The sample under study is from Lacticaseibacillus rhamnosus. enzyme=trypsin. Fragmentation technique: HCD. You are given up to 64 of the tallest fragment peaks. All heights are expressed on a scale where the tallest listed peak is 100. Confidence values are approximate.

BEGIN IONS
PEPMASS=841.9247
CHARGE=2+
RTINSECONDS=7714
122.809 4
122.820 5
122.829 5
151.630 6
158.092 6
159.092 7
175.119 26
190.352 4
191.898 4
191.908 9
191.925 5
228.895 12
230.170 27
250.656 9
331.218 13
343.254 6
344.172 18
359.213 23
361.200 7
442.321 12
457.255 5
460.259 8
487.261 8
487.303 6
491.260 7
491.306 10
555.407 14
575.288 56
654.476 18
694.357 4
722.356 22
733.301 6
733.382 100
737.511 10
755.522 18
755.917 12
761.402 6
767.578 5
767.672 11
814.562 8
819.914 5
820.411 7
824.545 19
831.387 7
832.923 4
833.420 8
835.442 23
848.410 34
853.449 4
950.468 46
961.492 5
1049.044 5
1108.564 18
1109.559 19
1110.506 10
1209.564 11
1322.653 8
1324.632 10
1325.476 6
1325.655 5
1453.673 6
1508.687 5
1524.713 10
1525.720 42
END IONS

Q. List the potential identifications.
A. [TMT6plex]-ETDTTIADFVADR
ID confidence: almost certain, 98%
Not ruled out: nothing close

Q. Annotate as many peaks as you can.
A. y1-NH3+ (158.092), y1+ (175.119), whole tag (230.170), a1+ (331.218), b1+ (359.213), b2+ (460.259), b3+ (575.288), y6+ (722.356), precursor-H2O++ (832.923), precursor-NH3++ (833.420), b7+ (961.492), y10+ (1108.564), y10+ M+1 (1109.559), b10+ (1322.653), y12+ (1324.632)